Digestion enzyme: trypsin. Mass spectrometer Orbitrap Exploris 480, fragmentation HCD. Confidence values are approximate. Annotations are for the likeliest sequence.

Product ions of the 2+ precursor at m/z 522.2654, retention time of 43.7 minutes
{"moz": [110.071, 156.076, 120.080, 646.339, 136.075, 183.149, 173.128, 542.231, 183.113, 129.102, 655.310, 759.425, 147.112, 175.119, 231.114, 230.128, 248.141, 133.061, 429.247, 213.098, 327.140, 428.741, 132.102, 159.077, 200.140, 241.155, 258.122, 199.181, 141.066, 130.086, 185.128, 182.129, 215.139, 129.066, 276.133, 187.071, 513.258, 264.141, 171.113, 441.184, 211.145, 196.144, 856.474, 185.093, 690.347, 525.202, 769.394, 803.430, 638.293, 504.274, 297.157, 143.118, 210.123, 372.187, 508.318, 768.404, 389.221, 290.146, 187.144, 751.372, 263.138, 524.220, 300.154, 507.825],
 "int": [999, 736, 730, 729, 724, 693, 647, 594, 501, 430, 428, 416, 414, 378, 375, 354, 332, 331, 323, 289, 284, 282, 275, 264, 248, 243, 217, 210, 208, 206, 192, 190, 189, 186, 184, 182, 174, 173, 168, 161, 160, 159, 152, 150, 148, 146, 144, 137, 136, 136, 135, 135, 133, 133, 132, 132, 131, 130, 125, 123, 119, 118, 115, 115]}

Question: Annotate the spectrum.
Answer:
156.08  y1
213.10  y2
327.14  y3
441.18  y4
542.23  y5
655.31  y6
768.40  y7
276.13  b2
389.22  b3
524.22  y5-18
525.20  y5-17
638.29  y6-17
751.37  y7-17
258.12  b2-18
372.19  b3-17
248.14  a2
513.26  prec-18^2
110.07  immonium H
120.08  immonium F

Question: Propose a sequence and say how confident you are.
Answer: QFLLTNNGH
Match probability: 0.99
Close rivals: none in contention